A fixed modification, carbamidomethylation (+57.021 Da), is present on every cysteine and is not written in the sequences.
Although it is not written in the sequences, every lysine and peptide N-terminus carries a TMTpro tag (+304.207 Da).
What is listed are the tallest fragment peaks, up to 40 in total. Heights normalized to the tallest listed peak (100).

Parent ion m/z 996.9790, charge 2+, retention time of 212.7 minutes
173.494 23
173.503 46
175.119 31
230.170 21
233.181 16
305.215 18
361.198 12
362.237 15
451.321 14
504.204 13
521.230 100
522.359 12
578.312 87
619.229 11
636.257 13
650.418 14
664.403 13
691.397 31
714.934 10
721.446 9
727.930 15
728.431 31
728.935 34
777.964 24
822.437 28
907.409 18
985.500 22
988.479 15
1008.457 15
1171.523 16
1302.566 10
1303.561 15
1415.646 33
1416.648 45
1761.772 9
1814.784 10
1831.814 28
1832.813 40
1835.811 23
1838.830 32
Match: GTDIMYTGTLDCWR, firm, 99%
Elemental formula: C80[13C]7H134N20[15N]2O27S2; Mass error: +1.4 ppm; Backbone bonds with an ion: 10 of 13; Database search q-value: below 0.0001; Order taken from the database: T2-D3, G8-L10
Peak labels:
  175.119 y1+
  305.215 tag ion
  361.198 y2+
  362.237 b1+
  504.204 y3-NH3+
  521.230 y3+
  578.312 b3+
  619.229 y4-NH3+
  636.257 y4+
  691.397 b4+
  822.437 b5+
  907.409 y7+
  985.500 b6+
  1008.457 y8+
  1171.523 y9+
  1302.566 y10+
  1303.561 y10+ 13C
  1415.646 y11+
  1416.648 y11+ 13C

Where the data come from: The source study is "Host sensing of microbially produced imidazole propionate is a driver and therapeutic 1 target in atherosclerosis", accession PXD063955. The sample originates from Mus musculus. Digestion: trypsin. Peptides were fragmented with HCD and the spectra were recorded on Orbitrap Fusion.